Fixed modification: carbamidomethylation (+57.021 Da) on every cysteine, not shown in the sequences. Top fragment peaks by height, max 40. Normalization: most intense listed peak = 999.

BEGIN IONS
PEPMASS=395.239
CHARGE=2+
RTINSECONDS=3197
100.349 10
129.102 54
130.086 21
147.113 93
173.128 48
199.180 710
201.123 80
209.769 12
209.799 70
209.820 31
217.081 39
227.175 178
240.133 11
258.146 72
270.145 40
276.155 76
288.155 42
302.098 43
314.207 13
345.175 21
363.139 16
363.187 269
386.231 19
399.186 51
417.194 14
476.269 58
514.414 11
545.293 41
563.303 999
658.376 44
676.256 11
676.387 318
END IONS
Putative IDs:
#1 LLSIDTK | weak
#2 ILSLDTK | weak
Explained peaks (first sequence):
| m/z | ion |
|---|---|
| 129.102 | y1-H2O |
| 130.086 | y1-NH3 |
| 147.113 | y1 |
| 173.128 | LS-CO internal |
| 199.180 | a2 |
| 201.123 | LS internal |
| 217.081 | DT internal |
| 227.175 | b2 |
| 314.207 | b3 |
| 345.175 | y3-H2O |
| 363.187 | y3 |
| 386.231 | precursor-H2O++ |
| 417.194 | SIDT internal |
| 476.269 | y4 |
| 545.293 | y5-H2O |
| 563.303 | y5 |
| 658.376 | y6-H2O |
| 676.387 | y6 |

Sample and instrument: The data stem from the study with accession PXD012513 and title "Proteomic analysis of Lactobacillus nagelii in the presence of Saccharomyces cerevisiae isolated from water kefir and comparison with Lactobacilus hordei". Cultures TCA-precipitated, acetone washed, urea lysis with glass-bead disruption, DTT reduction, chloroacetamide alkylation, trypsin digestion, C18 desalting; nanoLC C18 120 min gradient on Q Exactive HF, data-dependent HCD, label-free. Conditions of this sample: organism: Liquorilactobacillus hordei; strain: TMW 1.1822; material: whole culture cells; treatment: none (single culture); time: 10 hour; medium: water kefir medium. Cleaved with trypsin. Run on Q Exactive HF, fragmented with HCD.